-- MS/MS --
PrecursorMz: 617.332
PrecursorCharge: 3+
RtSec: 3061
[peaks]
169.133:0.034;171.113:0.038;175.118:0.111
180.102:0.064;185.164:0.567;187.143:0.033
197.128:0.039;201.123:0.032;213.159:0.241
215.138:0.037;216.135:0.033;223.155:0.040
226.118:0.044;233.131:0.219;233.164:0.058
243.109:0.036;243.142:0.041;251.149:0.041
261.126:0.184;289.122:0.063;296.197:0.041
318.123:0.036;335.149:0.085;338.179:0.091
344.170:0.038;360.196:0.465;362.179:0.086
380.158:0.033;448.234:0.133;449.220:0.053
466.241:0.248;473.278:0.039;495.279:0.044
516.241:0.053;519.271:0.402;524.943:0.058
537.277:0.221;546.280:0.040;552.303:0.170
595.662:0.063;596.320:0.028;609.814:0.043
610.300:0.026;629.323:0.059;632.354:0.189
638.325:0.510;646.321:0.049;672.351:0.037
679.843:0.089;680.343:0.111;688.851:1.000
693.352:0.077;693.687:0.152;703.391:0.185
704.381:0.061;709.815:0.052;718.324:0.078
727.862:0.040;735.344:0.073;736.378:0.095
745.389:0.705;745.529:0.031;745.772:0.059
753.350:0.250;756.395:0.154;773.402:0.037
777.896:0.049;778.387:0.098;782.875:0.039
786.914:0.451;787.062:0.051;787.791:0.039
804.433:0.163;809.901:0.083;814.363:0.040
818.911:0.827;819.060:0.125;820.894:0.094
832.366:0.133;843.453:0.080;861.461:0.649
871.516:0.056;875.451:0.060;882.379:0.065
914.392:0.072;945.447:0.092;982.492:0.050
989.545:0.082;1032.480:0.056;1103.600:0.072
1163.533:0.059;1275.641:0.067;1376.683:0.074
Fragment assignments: 175.12 = y1 | 335.15 = y2 | 1103.60 = y7 | 552.30 = y7²⁺ | 861.46 = b9 | 989.55 = b10 | 495.28 = b10²⁺ | 318.12 = y2-NH3 | 843.45 = b9-H2O
Assignment: GGTSFLALNKQRK[+114.0429]C[+57.0215]R
Reliability: uncertain, 45%
Runners-up: GGTSFLALNK[+114.0429]QRKC[+57.0215]R, outside chance, 5%
Positional isomers that this scan does not fully resolve.

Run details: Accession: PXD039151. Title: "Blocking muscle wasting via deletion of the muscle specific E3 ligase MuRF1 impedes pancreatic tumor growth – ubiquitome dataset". Organism: Mus musculus. Sample details: material: tibialis anterior muscle (pooled); extract: diGly (K-ε-GG) ubiquitin remnant peptide enrichment. Proteins were proteolysed with trypsin. MS instrument: Orbitrap Fusion Lumos | fragmentation: HCD.